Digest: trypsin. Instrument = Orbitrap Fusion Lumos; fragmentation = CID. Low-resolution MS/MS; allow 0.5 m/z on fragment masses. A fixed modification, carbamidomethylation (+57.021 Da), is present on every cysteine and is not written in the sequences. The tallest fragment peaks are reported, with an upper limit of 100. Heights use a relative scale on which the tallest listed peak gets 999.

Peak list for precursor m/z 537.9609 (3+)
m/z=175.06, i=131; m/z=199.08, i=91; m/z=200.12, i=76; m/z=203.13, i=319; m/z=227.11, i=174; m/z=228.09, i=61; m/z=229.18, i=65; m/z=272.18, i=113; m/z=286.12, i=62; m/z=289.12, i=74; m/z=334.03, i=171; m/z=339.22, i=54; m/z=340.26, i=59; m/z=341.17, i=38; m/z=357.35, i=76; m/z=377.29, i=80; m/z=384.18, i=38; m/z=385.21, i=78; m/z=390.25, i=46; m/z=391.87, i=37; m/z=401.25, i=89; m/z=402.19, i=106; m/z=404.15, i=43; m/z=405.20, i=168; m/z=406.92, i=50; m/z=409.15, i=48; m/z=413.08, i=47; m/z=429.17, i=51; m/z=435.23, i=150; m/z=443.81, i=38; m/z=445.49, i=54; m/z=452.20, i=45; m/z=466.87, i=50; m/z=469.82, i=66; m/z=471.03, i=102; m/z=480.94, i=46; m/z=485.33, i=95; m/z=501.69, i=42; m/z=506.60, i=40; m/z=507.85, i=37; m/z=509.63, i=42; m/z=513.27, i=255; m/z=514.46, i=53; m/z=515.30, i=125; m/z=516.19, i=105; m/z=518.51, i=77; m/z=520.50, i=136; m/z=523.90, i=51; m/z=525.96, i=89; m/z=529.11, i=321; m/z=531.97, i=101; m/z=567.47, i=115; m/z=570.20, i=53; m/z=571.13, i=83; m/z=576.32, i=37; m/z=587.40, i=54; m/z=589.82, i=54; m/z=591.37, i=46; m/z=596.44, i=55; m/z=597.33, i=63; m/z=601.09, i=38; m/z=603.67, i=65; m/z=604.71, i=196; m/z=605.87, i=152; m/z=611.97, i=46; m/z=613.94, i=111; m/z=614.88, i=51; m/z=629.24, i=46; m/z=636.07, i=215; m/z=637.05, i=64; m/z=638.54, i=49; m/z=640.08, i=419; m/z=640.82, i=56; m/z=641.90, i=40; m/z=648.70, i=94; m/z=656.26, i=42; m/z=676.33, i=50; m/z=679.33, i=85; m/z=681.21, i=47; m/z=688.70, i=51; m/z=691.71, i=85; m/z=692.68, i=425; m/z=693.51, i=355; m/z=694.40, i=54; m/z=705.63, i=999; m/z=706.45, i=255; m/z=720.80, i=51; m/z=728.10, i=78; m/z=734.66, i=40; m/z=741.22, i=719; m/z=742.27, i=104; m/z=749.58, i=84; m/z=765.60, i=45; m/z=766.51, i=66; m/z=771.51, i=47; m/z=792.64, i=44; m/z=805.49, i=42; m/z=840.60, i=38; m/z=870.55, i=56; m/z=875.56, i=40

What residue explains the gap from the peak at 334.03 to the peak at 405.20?
Peak-to-peak difference 71.17; matches alanine (A), residue mass 71.04.

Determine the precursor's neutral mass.
(m/z − 1.00728) × 3 = 1610.861 Da.

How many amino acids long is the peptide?
Number of residues: 14.

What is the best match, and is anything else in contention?
MAMAQPIKLDQLPR
Posterior probability: 0.99
Other possibilities: none

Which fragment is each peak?
175.06 y1, 272.18 y2, 385.21 y3, 513.27 y4, 435.23 y7++, 604.71 y10++, 640.08 y11++, 705.63 y12++, 203.13 b2, 334.03 b3, 405.20 b4, 741.22 y6 or y13++, 514.46 y4 M+1